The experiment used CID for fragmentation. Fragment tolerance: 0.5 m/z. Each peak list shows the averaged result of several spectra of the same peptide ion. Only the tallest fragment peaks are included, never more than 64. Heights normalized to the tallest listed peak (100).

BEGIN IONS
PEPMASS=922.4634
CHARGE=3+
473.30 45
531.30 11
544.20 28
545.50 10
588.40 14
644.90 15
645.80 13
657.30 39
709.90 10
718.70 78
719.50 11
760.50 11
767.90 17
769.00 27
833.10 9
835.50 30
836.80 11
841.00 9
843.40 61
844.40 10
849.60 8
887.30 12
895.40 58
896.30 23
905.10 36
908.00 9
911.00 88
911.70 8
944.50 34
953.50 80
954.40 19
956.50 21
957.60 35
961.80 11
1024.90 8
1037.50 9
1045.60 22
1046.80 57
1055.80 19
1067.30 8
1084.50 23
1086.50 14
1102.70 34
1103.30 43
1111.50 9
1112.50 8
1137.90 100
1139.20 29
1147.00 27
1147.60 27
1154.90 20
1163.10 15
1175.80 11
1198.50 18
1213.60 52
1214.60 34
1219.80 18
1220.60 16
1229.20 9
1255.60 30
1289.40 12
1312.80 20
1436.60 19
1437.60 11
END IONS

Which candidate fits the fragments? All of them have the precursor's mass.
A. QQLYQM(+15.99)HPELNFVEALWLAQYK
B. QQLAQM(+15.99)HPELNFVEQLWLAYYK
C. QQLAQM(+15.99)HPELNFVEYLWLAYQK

B

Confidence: almost certain
Peak identities:
473.30,y3
544.20,y4
644.90,b11-H2O^2+
657.30,y5
767.90,b13-H2O^2+
843.40,y6
844.40,y6 isotope
956.50,y7
961.80,b16^2+
1084.50,y8
1102.70,b18-H2O^2+
1111.50,b18^2+
1147.00,b19^2+
1163.10,y18^2+
1198.50,y19^2+
1213.60,y9
1214.60,y9 isotope
1219.80,b20-H2O^2+
1255.60,y20^2+
1312.80,y10